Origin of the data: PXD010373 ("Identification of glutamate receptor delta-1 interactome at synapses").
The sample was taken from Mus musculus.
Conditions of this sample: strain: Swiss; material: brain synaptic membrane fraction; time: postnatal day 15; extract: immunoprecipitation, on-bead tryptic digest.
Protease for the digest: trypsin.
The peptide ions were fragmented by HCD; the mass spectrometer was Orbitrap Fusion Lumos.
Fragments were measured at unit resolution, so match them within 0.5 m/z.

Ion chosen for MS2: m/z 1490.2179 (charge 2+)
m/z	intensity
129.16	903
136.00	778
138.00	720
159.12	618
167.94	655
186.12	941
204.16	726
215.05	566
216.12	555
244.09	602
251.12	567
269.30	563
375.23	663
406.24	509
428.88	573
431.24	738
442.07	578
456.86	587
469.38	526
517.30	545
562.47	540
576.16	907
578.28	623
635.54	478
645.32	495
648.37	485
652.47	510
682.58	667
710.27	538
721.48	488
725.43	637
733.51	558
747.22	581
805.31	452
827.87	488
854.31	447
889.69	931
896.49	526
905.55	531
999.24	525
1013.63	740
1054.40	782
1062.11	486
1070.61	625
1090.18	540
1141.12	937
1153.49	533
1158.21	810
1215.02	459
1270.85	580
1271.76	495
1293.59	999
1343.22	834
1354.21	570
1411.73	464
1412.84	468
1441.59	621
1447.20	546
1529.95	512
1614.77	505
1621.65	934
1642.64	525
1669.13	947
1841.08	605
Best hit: MTTFQDSELSGELQAALSGPAEAGAAAVEK - 90%
Modifications: none
Elemental formula: C126H203N33O48S
Calculated mass: 2978.4179 Da
Cleavages seen: 7 of 29
Precursor neutral mass: 2978.421 Da
Assigned peaks:
129.16  y1-H2O
215.05  b2-H2O
375.23  y3
517.30  y5
645.32  y7
1013.63  y11
1070.61  y12
1270.85  y14
1271.76  y14 isotope
1412.84  y16